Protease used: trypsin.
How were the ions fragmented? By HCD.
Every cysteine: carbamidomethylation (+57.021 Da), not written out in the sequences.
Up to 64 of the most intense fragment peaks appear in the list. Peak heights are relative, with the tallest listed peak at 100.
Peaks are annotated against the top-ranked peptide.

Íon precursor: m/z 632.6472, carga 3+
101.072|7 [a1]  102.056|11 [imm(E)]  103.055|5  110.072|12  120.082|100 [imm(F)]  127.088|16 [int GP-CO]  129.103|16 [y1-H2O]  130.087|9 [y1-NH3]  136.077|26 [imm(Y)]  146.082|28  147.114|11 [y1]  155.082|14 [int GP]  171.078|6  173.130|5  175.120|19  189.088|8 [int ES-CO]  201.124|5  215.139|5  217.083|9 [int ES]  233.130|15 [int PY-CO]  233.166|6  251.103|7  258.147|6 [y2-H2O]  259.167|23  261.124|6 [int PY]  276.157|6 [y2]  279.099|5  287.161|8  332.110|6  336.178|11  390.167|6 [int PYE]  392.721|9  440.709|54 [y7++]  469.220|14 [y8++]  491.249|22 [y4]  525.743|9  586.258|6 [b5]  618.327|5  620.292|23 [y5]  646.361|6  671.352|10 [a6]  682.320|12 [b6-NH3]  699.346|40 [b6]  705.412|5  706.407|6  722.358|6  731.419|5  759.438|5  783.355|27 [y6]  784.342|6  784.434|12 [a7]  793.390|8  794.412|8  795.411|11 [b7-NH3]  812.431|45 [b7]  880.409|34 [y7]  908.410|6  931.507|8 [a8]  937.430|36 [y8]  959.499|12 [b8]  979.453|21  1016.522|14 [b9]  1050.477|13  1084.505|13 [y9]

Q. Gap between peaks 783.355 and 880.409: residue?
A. A difference of 97.054 is observed; it matches proline (P), residue mass 97.053.

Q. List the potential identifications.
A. {"QERDGLLFGPYESQEK": 0.99}

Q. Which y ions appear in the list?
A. y1, y2, y4, y5, y6, y7, y8 and y9.

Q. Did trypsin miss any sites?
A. Missed cleavages: 1; C-terminal to R3.

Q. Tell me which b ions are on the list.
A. b5, b6, b7, b8 and b9.